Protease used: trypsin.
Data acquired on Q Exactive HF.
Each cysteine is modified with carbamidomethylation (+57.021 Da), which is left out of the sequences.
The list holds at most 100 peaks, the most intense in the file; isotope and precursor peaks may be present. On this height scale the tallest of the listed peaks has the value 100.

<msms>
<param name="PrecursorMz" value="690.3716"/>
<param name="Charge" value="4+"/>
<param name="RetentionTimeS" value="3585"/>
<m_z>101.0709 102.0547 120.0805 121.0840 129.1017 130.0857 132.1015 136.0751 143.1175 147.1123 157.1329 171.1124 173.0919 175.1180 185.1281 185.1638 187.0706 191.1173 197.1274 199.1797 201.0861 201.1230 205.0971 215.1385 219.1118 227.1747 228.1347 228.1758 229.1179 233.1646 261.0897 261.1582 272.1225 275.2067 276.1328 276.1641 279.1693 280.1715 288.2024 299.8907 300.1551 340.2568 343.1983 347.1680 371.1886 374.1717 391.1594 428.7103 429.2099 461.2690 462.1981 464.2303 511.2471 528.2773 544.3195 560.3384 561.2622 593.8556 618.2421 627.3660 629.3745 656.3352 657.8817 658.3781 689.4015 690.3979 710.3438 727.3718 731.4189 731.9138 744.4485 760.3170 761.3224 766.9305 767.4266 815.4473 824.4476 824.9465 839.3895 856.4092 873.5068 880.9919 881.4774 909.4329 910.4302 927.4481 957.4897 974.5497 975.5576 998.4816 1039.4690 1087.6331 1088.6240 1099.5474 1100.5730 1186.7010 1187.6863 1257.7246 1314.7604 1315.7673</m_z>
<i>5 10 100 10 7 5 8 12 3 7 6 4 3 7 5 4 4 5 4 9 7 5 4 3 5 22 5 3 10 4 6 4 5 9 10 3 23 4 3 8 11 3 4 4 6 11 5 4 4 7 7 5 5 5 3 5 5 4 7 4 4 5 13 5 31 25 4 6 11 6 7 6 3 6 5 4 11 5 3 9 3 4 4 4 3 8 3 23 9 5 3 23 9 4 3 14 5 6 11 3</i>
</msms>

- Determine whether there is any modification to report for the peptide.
  No.

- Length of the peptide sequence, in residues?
  The peptide has 28 residues.

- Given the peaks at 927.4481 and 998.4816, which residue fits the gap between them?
  A difference of 71.0335 is observed; it matches alanine (A), residue mass 71.0371.

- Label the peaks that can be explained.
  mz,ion
101.0709,a2
102.0547,imm(E)
120.0805,imm(F)
121.0840,imm(F) isotope
129.1017,y1-18
130.0857,y1-17
143.1175,GL-28 internal
147.1123,y1
157.1329,AL-28 internal
171.1124,GL internal
173.0919,AE-28 internal
185.1281,AL internal
187.0706,DA internal
191.1173,AF-28 internal
197.1274,LT-18 internal
201.0861,AE internal
201.1230,LD-28 internal
205.0971,FG internal
215.1385,LT internal
219.1118,AF internal
228.1347,GAV internal
229.1179,LD internal
272.1225,AEA internal
275.2067,y2
276.1328,AFG internal
300.1551,ALD internal
343.1983,b4
347.1680,AFGA internal
371.1886,AALD internal
391.1594,DAFG internal
461.2690,y4
511.2471,b6-17
528.2773,b6
544.3195,y10^2
560.3384,y5
593.8556,y11^2
629.3745,y12^2
656.3352,b7
657.8817,y13^2
658.3781,y13^2 isotope
710.3438,b8-17
727.3718,b8
731.4189,y14^2
731.9138,y14^2 isotope
744.4485,y7
766.9305,y15^2
767.4266,y15^2 isotope
815.4473,y16-18^2
824.4476,y16^2
824.9465,y16^2 isotope
839.3895,b9-17
856.4092,b9
873.5068,y8
880.9919,y17^2
909.4329,b10-18
910.4302,b10-18 isotope
927.4481,b10
974.5497,y9
975.5576,y9 isotope
998.4816,b11
1087.6331,y10
1186.7010,y11
1257.7246,y12
1314.7604,y13
1315.7673,y13 isotope

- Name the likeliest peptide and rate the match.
  AGLTNAQAEAALDAFGAVITEALVADKK
Confidence: very strong, 99%
Not ruled out: nothing close

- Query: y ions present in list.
  y1, y2, y4, y5, y7, y8, y9, y10, y11, y12, y13, y14, y15, y16 and y17.

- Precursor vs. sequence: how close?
  The mass error is +0.9 ppm, as the calculated m/z is 690.3710.

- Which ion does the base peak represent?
  At m/z 120.0805: imm(F), corresponding to the immonium ion of phenylalanine.